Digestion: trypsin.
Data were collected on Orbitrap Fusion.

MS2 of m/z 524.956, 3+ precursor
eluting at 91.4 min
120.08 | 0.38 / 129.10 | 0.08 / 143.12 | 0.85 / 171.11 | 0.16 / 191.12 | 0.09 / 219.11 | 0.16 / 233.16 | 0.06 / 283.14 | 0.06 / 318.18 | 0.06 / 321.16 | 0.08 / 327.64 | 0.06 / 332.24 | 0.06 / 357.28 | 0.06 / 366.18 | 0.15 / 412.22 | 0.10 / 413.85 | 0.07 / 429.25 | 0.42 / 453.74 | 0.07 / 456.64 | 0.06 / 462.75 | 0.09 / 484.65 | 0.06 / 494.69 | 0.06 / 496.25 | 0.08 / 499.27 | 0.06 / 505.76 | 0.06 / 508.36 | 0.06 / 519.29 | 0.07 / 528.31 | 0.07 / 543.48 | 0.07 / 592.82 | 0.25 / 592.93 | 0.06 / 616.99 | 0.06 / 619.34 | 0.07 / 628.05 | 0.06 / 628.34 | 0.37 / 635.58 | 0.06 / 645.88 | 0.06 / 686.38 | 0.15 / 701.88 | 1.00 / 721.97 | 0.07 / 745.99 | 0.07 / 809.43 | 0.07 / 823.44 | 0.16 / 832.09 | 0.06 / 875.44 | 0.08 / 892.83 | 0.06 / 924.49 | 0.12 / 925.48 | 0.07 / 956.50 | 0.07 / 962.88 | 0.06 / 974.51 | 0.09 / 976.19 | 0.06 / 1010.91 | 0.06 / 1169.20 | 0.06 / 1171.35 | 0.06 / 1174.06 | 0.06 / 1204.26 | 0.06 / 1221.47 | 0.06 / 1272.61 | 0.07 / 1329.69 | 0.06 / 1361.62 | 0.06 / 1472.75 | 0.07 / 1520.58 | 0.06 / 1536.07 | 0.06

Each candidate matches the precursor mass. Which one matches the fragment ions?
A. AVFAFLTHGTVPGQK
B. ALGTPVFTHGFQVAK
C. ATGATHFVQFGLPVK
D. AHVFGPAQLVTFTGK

Option: A; peptide: AVFAFLTHGTVPGQK. How many b and y ions match? 13 for A, 3 for B, 0 for C and 0 for D.

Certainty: very high
What each peak is: Imm-F at 120.08 | y1-18 at 129.10 | a2 at 143.12 | b2 at 171.11 | internal-FA-28 at 191.12 | internal-FA at 219.11 | internal-PGQ at 283.14 | b3 at 318.18 | internal-FAF at 366.18 | y8^2+ at 412.22 | y4 at 429.25 | y9-18^2+ at 453.74 | y9^2+ at 462.75 | y10^2+ at 519.29 | y5 at 528.31 | y11^2+ at 592.82 | y12-18^2+ at 619.34 | y12^2+ at 628.34 | y7 at 686.38 | y13^2+ at 701.88 | y8 at 823.44 | y9 at 924.49